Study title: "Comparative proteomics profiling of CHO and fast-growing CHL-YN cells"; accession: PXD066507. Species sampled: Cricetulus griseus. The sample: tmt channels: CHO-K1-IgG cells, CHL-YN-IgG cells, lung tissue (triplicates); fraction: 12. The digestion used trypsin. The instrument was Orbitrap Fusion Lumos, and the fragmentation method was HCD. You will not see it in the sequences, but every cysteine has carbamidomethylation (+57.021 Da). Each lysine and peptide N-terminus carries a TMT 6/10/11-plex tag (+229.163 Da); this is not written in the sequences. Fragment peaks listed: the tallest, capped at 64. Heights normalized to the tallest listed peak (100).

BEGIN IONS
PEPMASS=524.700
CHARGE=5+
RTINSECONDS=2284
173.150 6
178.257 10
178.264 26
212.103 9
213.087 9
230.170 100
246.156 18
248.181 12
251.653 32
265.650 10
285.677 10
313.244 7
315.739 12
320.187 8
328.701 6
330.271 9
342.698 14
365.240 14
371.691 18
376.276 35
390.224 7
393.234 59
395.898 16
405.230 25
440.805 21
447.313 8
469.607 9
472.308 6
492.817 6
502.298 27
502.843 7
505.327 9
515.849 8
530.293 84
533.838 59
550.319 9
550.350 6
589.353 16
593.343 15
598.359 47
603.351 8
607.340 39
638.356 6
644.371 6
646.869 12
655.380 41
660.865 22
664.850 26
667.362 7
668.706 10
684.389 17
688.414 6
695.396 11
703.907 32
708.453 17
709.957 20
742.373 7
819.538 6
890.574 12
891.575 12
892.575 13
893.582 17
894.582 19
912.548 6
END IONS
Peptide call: YHPDKNPNEGEKFK (very strong)
Chemical formula: C108[13C]16H191N25[15N]4O32 | Share of listed intensity explained: 61% | Backbone bonds with an ion: 11 of 13 | Neutral mass: 2618.464 Da
Identified fragments: 212.103: internal NP, 213.087: internal PD, 230.170: intact tag, 265.650: b2(2+), 365.240: a1, 371.691: b4(2+), 376.276: y1, 393.234: b1, 405.230: b6(3+), 440.805: y3(2+), 469.607: y8(3+), 472.308: internal KN, 502.298: a2, 505.327: y4(2+), 530.293: b2, 533.838: y5(2+), 550.319: b5(2+), 589.353: y6-H2O(2+), 598.359: y6(2+), 607.340: b6(2+), 646.869: b7-H2O(2+), 655.380: y7(2+), 684.389: internal PDKN, 695.396: y8-NH3(2+), 703.907: y8(2+), 742.373: b4